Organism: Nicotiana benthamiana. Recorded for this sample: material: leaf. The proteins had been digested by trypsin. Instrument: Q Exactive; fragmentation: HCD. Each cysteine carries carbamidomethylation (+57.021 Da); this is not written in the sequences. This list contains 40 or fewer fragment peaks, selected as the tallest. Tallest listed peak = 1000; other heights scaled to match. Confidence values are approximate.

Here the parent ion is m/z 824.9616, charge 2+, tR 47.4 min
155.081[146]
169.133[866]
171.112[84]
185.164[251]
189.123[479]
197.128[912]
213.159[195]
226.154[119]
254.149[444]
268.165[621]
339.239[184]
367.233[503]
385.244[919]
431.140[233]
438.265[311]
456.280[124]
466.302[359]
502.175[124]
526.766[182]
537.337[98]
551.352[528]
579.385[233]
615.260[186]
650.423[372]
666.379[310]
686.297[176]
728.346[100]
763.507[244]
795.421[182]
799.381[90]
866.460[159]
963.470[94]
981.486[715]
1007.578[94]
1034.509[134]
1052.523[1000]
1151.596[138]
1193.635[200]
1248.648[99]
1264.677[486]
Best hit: VLPGVIALDEADAPVAV
Estimated confidence: 0.99
Formula: C75H125N17O24
Theoretical neutral mass: 1647.9083 Da
Share of listed intensity explained: 80%
Bond coverage: 10 of 16
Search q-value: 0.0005
Assignments:
155.081 PG internal
169.133 PV-CO internal
171.112 y2-H2O
185.164 a2
189.123 y2
197.128 PV internal
213.159 b2
254.149 PGV internal
268.165 LPG internal
339.239 a4
367.233 b4
385.244 y4
431.140 DEAD internal
456.280 y5
466.302 b5
551.352 PGVIAL internal
579.385 b6
650.423 b7
763.507 b8
981.486 y10-H2O
1007.578 b10
1052.523 y11-H2O
1193.635 b12
1264.677 b13